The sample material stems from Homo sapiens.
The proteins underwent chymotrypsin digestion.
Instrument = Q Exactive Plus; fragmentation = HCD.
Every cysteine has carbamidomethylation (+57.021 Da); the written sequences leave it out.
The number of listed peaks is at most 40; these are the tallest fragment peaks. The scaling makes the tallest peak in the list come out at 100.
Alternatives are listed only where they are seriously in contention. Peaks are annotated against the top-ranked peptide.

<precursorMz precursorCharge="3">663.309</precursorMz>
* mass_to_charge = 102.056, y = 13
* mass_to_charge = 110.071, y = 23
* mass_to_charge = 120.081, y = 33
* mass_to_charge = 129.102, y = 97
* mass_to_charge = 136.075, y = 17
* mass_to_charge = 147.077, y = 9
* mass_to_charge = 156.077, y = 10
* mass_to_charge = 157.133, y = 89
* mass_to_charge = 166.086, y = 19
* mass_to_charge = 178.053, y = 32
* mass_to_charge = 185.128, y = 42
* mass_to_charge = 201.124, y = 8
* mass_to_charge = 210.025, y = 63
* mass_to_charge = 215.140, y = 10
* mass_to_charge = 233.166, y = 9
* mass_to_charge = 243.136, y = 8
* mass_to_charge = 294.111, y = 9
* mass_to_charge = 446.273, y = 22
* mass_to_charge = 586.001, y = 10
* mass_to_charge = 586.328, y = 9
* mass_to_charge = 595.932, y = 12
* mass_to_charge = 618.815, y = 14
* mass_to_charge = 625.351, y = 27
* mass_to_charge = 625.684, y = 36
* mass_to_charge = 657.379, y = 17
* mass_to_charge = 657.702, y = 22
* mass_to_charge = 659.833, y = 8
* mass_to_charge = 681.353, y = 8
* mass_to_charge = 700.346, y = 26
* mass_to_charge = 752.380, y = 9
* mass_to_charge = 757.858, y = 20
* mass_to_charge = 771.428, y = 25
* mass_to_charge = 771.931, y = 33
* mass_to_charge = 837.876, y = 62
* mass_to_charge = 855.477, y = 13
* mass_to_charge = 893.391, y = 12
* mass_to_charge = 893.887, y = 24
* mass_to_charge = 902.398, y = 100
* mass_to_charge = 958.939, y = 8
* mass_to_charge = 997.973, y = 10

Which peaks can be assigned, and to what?
immonium E at 102.056, immonium F at 120.081, immonium Y at 136.075, a2 at 157.133, y1 at 166.086, b2 at 185.128, int. LE-CO at 215.140, int. LE at 243.136, y10^2 at 618.815, y5 at 681.353, y11^2 at 700.346, y6 at 752.380, y12^2 at 757.858, y13^2 at 837.876, y14-H2O^2 at 893.391, y14-NH3^2 at 893.887, y14^2 at 902.398, y15^2 at 958.939

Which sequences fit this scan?
ALECDYQREAACARKF
Est. probability: 99%

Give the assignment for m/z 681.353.
Ion y5 is the peak at m/z 681.353: the last 5 residues (CARKF), charge 1+.

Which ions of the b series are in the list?
b2.

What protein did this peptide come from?
Atypical kinase COQ8A, mitochondrial (COQ8A, Q8NI60), residues 403 to 418.